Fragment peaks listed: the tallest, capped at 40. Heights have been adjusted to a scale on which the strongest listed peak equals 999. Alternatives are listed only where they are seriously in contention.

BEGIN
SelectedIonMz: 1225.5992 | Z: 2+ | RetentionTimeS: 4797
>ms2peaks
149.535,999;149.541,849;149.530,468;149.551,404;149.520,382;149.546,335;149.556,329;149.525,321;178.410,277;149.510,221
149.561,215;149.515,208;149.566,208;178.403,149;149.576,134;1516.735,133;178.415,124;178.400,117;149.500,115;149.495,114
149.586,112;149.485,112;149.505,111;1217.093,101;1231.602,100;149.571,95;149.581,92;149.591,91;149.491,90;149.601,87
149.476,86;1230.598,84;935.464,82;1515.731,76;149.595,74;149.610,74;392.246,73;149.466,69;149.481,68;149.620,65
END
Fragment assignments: y10 1230.598; y13 1515.731; b1 392.246; b6 935.464; precursor-NH3++ 1217.093; y10 isotope 1231.602; y13 isotope 1516.735
Putative peptide: [TMTpro]-SLEGEDGLDEIYSFSESLR
How sure: weak, 60%

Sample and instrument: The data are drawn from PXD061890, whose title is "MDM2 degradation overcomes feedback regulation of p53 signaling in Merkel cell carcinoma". Sample species: Homo sapiens. Enzymatic digestion was performed using trypsin. Precursors were fragmented using HCD; instrument: Orbitrap Fusion Lumos.